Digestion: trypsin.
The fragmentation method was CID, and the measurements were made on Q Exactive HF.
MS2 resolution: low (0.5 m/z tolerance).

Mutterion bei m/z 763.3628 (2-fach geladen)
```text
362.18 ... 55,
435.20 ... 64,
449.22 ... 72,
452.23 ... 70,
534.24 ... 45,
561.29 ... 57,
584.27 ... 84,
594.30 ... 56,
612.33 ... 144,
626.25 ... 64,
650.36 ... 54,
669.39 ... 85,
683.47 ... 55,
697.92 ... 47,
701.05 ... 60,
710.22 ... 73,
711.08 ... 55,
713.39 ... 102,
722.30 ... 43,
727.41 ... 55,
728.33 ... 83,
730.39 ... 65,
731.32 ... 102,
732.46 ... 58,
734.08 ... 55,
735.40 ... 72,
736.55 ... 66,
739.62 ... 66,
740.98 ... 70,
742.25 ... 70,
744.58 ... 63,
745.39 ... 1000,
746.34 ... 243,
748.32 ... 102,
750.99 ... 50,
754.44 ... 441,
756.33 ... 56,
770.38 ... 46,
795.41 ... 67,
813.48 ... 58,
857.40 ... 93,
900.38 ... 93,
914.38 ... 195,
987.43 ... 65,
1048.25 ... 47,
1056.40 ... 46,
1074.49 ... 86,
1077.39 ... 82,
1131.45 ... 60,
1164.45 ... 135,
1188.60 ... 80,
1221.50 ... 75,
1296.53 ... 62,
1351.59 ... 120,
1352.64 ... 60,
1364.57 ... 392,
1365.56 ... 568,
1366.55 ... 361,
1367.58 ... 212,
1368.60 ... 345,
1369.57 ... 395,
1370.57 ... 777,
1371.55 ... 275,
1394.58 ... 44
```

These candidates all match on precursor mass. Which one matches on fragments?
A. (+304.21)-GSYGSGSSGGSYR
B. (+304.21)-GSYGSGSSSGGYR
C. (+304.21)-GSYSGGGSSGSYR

(B)
For the b and y ions, the match counts are 17 for A, 20 for B and 12 for C.

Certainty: confident
Marked peaks: parent-H2O++ = 754.44 | y10+ = 914.38 | b3+ = 612.33 | y12+ = 1164.45 | b12+ = 1351.59 | y7+ = 713.39 | y9+ = 857.40 | b7+ = 900.38 | b9+ = 1074.49 | b4+ = 669.39 | a3+ = 584.27 | a5+ = 728.33 | y11+ = 1077.39 | b11+ = 1188.60 | b2+ = 449.22 | y4+ = 452.23 | b6-H2O+ = 795.41 | b8+ = 987.43 | y6+ = 626.25 | y4-NH3+ = 435.20 | b10+ = 1131.45 | b12+ 13C = 1352.64 | b6+ = 813.48 | b5+ = 756.33 | b3-H2O+ = 594.30 | b1+ = 362.18 | y8+ = 770.38 | b9-H2O+ = 1056.40